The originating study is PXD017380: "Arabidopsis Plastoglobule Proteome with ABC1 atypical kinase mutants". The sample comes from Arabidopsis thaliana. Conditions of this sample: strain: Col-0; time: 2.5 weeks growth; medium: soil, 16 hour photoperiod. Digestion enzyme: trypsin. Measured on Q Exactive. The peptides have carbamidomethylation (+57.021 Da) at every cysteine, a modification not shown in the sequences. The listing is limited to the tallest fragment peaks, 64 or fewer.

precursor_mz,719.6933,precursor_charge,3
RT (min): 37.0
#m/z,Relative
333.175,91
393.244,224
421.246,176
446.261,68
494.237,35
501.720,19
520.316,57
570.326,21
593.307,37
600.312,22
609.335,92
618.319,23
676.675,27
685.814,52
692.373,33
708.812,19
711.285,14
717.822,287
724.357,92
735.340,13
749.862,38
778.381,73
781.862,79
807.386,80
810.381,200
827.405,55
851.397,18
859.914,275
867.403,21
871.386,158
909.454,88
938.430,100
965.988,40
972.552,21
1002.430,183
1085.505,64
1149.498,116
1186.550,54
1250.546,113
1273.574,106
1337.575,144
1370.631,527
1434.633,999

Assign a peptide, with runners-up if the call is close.
EPLVVGKPSTFMM[Oxidation]DYLADK
Certainty: very likely, 95%

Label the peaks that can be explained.
333.175 (y3); 421.246 (b4-H2O); 446.261 (y4); 501.720 (y8++); 520.316 (b5-H2O); 609.335 (y5); 676.675 (y18+++); 708.812 (y12-H2O++); 711.285 (internal PSTFMM[Oxidation]); 717.822 (y12++); 724.357 (y6); 778.381 (y14-CH4SO++); 781.862 (y13++); 807.386 (y7-CH4SO); 810.381 (y14++); 851.397 (y15-NH3++); 859.914 (y15++); 871.386 (y7); 909.454 (y16++); 938.430 (y8-CH4SO); 965.988 (y17++); 1002.430 (y8); 1085.505 (y9-CH4SO); 1149.498 (y9); 1186.550 (y10-CH4SO); 1250.546 (y10); 1273.574 (y11-CH4SO); 1337.575 (y11); 1370.631 (y12-CH4SO); 1434.633 (y12)